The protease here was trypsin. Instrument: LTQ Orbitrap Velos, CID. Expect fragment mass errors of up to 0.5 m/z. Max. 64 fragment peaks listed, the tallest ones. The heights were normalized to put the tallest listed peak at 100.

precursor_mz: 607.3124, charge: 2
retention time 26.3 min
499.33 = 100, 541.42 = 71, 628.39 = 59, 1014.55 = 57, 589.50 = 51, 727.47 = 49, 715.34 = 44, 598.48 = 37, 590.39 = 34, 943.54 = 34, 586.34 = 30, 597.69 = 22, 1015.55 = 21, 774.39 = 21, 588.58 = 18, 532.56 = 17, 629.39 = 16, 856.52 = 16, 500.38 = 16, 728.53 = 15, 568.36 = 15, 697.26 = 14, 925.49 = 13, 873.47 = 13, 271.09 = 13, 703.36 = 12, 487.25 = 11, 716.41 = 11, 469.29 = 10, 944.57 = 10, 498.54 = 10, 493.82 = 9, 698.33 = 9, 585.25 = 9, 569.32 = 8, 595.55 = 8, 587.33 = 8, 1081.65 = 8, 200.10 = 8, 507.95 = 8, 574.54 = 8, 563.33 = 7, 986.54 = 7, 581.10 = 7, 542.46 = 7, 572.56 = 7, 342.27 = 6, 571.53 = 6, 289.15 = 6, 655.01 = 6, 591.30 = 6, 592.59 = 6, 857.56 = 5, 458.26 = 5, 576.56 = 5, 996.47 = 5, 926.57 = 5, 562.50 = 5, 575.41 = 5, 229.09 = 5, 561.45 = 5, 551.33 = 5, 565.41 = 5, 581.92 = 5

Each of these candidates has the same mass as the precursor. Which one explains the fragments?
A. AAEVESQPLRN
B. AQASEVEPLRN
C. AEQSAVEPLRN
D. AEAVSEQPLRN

The answer is AQASEVEPLRN, option B. Match counts for b and y ions: 9 for A, 17 for B, 11 for C and 9 for D.

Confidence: near certain, 99%
Marked peaks:
200.10,b2
271.09,b3
289.15,y2
469.29,b5-H2O
487.25,b5
499.33,y4
500.38,y4 iso1
507.95,y9++
541.42,b10++
568.36,b6-H2O
586.34,b6
587.33,b6 iso1
598.48,precursor-H2O++
628.39,y5
629.39,y5 iso1
697.26,b7-H2O
715.34,b7
716.41,b7 iso1
727.47,y6
728.53,y6 iso1
856.52,y7
857.56,y7 iso1
925.49,b9
943.54,y8
944.57,y8 iso1
996.47,y9-H2O
1014.55,y9
1015.55,y9 iso1
1081.65,b10